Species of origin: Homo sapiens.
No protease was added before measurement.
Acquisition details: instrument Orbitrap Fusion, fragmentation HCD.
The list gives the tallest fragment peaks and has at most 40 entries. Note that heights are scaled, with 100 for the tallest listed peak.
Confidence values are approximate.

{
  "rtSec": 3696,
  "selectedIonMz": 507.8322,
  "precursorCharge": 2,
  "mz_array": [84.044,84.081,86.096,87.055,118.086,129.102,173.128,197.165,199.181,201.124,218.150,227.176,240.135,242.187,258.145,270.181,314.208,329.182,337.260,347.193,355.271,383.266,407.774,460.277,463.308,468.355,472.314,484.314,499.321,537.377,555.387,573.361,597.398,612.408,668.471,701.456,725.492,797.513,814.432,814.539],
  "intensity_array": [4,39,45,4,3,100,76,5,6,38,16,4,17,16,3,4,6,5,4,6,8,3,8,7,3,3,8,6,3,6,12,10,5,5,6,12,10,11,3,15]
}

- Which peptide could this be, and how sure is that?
  SLLKIIEKA
Assignment confidence: 0.99
Other candidates: none found

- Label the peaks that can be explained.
  84.044 is immonium E-H2O; 84.081 is immonium K-NH3; 86.096 is immonium L/I; 173.128 is a_2; 199.181 is int(LL-CO); 201.124 is b_2; 218.150 is y_2; 227.176 is int(LL); 240.135 is int(EK-H2O); 242.187 is int(LK); 258.145 is int(EK); 314.208 is b_3; 329.182 is y_3-H2O; 347.193 is y_3; 355.271 is int(LLK); 407.774 is y_7++; 460.277 is y_4; 463.308 is b_8++; 468.355 is int(LLKI); 484.314 is int(KIIE); 499.321 is prec-NH3++; 537.377 is b_5-H2O; 555.387 is b_5; 573.361 is y_5; 668.471 is b_6; 701.456 is y_6; 797.513 is b_7; 814.539 is y_7

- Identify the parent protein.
  E3 ubiquitin-protein ligase listerin (LTN1, O94822), residues 714 to 722.

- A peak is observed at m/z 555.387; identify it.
  The ion observed at m/z 555.387 is b_5. It represents the first 5 residues (SLLKI), charge 1+.